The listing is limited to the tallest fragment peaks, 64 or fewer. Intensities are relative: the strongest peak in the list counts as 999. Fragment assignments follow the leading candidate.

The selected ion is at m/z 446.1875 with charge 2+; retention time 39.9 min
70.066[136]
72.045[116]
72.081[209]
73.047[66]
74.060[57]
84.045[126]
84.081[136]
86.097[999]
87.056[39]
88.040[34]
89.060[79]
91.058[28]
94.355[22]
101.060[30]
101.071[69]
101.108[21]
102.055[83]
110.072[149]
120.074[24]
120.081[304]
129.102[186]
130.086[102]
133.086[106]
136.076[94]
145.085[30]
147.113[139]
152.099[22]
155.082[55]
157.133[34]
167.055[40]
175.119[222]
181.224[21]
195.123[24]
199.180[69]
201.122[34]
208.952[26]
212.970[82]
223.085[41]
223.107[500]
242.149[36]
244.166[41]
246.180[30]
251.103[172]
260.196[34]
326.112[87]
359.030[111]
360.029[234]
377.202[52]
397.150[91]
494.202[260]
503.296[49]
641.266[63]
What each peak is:
| m/z | ion |
|---|---|
| 70.07 | P immonium |
| 120.08 | F immonium |
| 136.08 | Y immonium |
| 175.12 | y1 |
| 223.11 | a2 |
| 251.10 | b2 |
| 326.11 | y2 |
| 397.15 | y3 |
| 494.20 | y4 |
| 641.27 | y5 |
Best hit: SYFPAC(triox)R
Match confidence: 90%
Molecular formula: C38H54N10O13S | Calculated mass: 890.3593 Da | Share of listed intensity explained: 33% | Bond coverage: 5 of 6 | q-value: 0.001 | Protein match: Acyl-coenzyme A synthetase ACSM1, mitochondrial (ACSM1, Q9BEA2) | Protein's organism: Bos taurus | Residues the ladder does not order: S1-Y2

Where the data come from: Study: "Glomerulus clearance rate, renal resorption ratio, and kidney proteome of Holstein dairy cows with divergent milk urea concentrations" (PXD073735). Species: Bos taurus. Experimental condition: strain: German Holstein; material: kidney cortex and medulla; medium: total mixed ration, 15% crude protein. Protein cleavage by trypsin. Spectra from Q Exactive HF.